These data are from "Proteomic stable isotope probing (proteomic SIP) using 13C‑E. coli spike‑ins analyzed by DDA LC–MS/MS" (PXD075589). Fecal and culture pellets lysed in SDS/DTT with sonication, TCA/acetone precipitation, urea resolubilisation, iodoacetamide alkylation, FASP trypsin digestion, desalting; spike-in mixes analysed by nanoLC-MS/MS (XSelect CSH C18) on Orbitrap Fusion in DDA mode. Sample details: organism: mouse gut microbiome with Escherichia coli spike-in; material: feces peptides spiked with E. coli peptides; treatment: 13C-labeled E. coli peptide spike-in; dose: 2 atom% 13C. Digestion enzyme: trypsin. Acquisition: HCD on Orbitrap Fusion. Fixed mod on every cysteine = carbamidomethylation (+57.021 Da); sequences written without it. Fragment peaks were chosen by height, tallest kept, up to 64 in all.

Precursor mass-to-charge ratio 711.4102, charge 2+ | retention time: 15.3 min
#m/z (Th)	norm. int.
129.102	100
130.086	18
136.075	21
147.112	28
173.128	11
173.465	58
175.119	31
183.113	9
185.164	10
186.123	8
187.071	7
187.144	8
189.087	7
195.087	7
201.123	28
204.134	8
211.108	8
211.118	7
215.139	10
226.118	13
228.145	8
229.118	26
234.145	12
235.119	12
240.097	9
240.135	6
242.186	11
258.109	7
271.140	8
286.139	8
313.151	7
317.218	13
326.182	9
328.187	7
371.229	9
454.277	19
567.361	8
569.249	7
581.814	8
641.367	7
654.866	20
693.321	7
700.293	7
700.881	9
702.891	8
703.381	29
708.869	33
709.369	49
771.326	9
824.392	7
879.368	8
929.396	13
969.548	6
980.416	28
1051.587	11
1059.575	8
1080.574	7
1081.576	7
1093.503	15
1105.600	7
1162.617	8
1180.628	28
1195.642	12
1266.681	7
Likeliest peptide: IKENEQIIHGIK (confidence 99%)
Molecular formula: C63H108N18O19 | Share of listed intensity explained: 31% | Bond coverage: 8 of 11 | Measured neutral mass: 1420.806 Da | Order not fixed by the main ion series: N4-I7
Assignments:
y1-H2O 129.102
y1-NH3 130.086
y1 147.112
b2 242.186
y3 317.218
b3 371.229
y4 454.277
y5 567.361
b10 2+ 581.814
y11 2+ 654.866
p-NH3 2+ 702.891
y9 1051.587
b9 1105.600
b10 1162.617
y10 1180.628